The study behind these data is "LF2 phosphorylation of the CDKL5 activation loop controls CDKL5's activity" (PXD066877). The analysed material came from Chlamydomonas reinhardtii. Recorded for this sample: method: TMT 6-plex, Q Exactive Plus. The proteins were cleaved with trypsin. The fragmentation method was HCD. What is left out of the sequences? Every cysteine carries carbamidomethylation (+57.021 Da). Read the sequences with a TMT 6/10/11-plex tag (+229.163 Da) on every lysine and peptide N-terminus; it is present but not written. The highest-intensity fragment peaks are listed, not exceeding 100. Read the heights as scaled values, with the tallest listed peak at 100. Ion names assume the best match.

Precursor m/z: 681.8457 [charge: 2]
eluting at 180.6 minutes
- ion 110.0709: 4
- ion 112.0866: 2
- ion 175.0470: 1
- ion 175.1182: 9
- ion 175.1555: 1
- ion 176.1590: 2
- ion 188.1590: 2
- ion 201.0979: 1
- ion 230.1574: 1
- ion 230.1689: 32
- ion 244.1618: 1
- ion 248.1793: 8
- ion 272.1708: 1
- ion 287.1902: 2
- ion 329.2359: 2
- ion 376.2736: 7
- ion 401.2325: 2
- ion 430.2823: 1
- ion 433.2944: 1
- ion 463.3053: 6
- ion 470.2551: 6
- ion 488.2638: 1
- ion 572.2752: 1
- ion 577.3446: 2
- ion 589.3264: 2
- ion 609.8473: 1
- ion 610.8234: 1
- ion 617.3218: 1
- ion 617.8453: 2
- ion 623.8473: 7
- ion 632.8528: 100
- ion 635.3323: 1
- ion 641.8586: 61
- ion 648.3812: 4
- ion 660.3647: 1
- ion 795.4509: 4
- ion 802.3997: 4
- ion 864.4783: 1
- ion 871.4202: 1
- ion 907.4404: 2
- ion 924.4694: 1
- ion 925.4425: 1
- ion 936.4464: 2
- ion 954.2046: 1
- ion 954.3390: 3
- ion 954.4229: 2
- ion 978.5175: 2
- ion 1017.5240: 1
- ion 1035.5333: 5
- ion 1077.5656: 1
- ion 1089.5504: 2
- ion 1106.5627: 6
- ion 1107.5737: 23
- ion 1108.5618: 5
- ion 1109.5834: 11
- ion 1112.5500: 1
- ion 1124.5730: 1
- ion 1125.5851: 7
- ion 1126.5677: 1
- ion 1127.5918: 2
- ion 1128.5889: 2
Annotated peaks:
* 230.1689 = intact tag
* 287.1902 = b_1
* 376.2736 = y_1
* 401.2325 = b_3
* 463.3053 = y_2
* 470.2551 = b_4-H3PO4
* 577.3446 = y_3
* 617.3218 = b_5-H3PO4
* 632.8528 = precursor-H3PO4++
* 648.3812 = y_4
* 795.4509 = y_5
* 802.3997 = b_7-H3PO4
* 864.4783 = y_6-H3PO4
* 978.5175 = y_8-H3PO4
Possible sequences:
#1 GGGS(+79.97)FANSK, confident, 99%
Molecular formula: C50[13C]8H94N13[15N]2O20P
Monoisotopic mass: 1361.6746 Da
Precursor error: +1.6 ppm